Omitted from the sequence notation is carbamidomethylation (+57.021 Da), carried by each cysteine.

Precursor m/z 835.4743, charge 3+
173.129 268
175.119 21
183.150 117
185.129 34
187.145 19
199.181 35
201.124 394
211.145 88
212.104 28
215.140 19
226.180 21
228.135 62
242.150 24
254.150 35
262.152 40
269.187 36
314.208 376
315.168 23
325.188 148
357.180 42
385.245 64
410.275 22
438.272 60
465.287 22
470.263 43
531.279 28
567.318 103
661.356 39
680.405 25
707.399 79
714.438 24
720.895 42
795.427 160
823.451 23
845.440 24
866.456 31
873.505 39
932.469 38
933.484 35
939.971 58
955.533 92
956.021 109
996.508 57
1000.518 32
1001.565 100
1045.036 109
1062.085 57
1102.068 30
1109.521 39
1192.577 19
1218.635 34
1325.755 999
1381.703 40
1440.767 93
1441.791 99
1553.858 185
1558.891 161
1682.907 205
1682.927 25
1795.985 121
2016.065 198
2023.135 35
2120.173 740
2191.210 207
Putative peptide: SLLAPLNLEIDPNIQIVRTQEK (prob. 99%)
Chemical formula: C111H190N30O35
Calculated monoisotopic mass: 2503.4010 Da
Precursor error: +0.0 ppm
Bond coverage: 13 of 21
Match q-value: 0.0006
Protein match: Keratin, type II cytoskeletal 8 (krt8, Q6NWF6)
Residues: 95-116
Species: Danio rerio
Order taken from the database: S1-L2, P12-I14, I16-V17, R18-K22
Peaks accounted for:
y5	661.356
y7	873.505
y8	1001.565
y11	1325.755
y12	1440.767
y12++	720.895
y13	1553.858
y14	1682.907
y15	1795.985
y16++	955.533
y17	2023.135
y18	2120.173
y19	2191.210
b2	201.124
b3	314.208
b4	385.245
a2	173.129
int(PL-CO)	183.150
int(LA)	185.129
int(PL)	211.145
int(PN)	212.104
int(LN)	228.135
int(IQ)	242.150
int(PLN)	325.188
int(NLE)	357.180
int(PLNL)	438.272
int(LNLE)	470.263
int(PLNLE)	567.318

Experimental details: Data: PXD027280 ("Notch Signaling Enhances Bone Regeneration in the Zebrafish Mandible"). Sampled organism(s): Danio rerio. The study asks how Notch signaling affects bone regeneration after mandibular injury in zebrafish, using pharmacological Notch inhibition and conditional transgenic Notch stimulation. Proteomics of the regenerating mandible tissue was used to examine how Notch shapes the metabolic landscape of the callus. Conditions of this sample: material: regenerating mandible tissue. Cleavage enzyme: trypsin. The measurements were made on Q Exactive HF. The peak lists were processed by MaxQuant, which moves fragments of known charge to their 1+ m/z.